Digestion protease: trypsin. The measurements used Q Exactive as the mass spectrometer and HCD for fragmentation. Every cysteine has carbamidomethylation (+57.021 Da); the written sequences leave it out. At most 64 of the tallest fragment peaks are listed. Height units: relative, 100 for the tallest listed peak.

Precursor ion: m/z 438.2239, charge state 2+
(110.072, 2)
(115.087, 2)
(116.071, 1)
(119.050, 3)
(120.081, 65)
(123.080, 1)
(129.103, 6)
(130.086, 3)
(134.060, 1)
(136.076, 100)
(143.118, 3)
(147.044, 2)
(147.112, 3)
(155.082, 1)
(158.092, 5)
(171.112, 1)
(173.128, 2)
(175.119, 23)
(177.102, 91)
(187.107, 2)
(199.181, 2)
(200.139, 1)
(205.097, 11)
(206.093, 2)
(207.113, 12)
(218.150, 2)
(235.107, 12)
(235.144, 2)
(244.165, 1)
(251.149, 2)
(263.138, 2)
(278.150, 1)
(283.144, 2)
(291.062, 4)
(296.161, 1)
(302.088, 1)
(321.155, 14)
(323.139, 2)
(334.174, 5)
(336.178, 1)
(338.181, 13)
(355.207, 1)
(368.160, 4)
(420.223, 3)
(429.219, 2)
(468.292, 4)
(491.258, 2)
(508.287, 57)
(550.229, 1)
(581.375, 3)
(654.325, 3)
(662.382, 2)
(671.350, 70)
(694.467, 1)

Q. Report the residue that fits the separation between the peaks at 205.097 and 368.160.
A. The step is 163.063; tyrosine (Y) has residue mass 163.063 and matches it.

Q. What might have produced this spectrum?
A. GFYAVYR - probable, 95%

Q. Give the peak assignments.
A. {"175.119": "y1 +R", "338.181": "y2 +Y", "508.287": "y4 +AV", "671.350": "y5 +Y", "336.178": "y5(2+)", "205.097": "b2 +GF", "368.160": "b3 +Y", "158.092": "y1-NH3", "321.155": "y2-NH3", "420.223": "y3-NH3", "491.258": "y4-NH3", "654.325": "y5-NH3", "177.102": "a2", "429.219": "p-H2O(2+)", "143.118": "AV-CO internal", "171.112": "AV internal", "207.113": "YA-CO internal", "235.107": "YA internal", "235.144": "VY-CO internal", "263.138": "VY internal", "334.174": "YAV internal", "120.081": "Imm-F", "136.076": "Imm-Y"}

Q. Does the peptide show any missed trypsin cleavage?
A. None were missed.